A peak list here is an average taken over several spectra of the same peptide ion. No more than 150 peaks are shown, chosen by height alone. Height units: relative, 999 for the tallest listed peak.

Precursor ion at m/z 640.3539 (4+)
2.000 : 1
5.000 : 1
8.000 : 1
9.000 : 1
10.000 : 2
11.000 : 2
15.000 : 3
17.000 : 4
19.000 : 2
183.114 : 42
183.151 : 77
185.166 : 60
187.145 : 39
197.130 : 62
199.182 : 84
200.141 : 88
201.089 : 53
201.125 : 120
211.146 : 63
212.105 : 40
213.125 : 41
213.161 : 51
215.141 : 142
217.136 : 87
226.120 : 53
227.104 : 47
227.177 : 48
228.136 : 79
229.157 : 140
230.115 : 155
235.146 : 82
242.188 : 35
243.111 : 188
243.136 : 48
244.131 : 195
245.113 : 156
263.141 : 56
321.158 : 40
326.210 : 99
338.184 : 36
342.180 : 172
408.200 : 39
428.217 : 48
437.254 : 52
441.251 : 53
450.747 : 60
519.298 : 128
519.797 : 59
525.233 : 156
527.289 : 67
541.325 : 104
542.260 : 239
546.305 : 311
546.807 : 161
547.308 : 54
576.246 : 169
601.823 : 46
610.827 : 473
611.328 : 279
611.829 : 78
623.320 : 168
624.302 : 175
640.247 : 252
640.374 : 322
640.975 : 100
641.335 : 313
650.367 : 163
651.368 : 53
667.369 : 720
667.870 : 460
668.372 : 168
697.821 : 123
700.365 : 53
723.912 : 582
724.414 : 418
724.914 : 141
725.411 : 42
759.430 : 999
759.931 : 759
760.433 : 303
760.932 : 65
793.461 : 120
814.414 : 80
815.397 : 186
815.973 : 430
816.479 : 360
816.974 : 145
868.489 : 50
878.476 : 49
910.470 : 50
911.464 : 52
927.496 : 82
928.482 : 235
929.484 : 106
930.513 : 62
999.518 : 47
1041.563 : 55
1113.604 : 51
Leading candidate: LKGNTGEN[Deamidated]LLALLEGRLDNVVYR - moderate, 80%; alternatively LKGN[Deamidated]TGENLLALLEGRLDNVVYR - very low, 20%
Taxon: Escherichia coli
Fragment annotation under the best match: internal LL-CO 199.182, internal LE-CO 215.141, internal LL 227.177, internal VY-CO 235.146, b2 242.188, internal LE 243.136, internal VY 263.141, y2-NH3 321.158, y2 338.184, b8²⁺ 408.200, internal DNVV 428.217, y3 437.254, y4-NH3 519.298, y9²⁺ 546.305, y9²⁺ 13C 546.807, y9²⁺ 13C2 547.308, y10-H2O²⁺ 601.823, y10²⁺ 610.827, y10²⁺ 13C 611.328, y10²⁺ 13C2 611.829, y5 650.367, y5 13C 651.368, y11²⁺ 667.369, y11²⁺ 13C 667.870, y11²⁺ 13C2 668.372, b7 700.365, y12²⁺ 723.912, y12²⁺ 13C 724.414, y12²⁺ 13C2 724.914, y12²⁺ 13C3 725.411, y13²⁺ 759.430, y13²⁺ 13C 759.931, y13²⁺ 13C2 760.433, y13²⁺ 13C3 760.932, b8 815.397, y14²⁺ 815.973, y14²⁺ 13C 816.479, y14²⁺ 13C2 816.974, y7 878.476, b9-H2O 910.470, b9-H2O 13C 911.464, b9 928.482, b9 13C 929.484, b10 1041.563

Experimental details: Sample species: Escherichia coli. Frag. method: HCD.